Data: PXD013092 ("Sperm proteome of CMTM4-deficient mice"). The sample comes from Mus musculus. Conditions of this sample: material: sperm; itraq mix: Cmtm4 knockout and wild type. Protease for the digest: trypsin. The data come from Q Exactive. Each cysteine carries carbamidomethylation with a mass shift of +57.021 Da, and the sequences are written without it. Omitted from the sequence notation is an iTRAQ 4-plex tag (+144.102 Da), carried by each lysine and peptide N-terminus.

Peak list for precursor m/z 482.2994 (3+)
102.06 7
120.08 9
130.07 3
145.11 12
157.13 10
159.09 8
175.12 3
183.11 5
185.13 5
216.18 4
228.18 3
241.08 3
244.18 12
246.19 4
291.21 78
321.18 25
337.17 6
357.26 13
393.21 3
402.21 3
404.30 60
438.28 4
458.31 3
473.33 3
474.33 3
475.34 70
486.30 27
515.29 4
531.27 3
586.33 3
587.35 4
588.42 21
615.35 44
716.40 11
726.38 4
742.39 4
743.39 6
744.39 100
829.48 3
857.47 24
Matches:
1) VLEEELLALK | 99%
Molecular formula: C61[13C]6H117N13[15N]2O19
Mass error: -2.0 ppm
Matched intensity: 83%
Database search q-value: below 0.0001
Source protein: 3-hydroxyisobutyryl-CoA hydrolase, mitochondrial (Hibch, Q8QZS1)
Species: Mus musculus
Precursor neutral mass: 1443.876 Da
Marked peaks: imm. E = 102.06; whole tag = 145.11; internal-LA-CO = 157.13; internal-LA = 185.13; a1 = 216.18; b1 = 244.18; y1 = 291.21; b2 = 357.26; y2 = 404.30; a3 = 458.31; y3 = 475.34; b3 = 486.30; a4 = 587.35; y4 = 588.42; b4 = 615.35; a5 = 716.40; b5-H2O = 726.38; b5 = 744.39; a6 = 829.48; b6 = 857.47